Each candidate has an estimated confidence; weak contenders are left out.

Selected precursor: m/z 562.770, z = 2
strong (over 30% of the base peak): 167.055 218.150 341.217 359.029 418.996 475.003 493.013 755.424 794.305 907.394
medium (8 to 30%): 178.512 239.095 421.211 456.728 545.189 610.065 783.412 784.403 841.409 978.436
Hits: {"(-17.03)-QTAGSDHNIAK": "very high"}
PTMs: cyclisation to pyroglutamate on the N-terminus
Elemental formula: C46H73N15O18
Explained intensity: 36%
Cleavages seen: 6 of 10
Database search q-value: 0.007
Fragment ions: 218.150 (y2) | 784.403 (y7) | 841.409 (y8) | 421.211 (y8^2) | 456.728 (y9^2) | 794.305 (b8) | 907.394 (b9) | 978.436 (b10)

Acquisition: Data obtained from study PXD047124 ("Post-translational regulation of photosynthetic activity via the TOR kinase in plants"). Source organism: Nicotiana benthamiana. Recorded for this sample: material: leaf; treatment: biotin labelling; extract: streptavidin enrichment of biotinylated proteins. For digestion, trypsin was used. Precursors were fragmented using HCD; instrument: Q Exactive.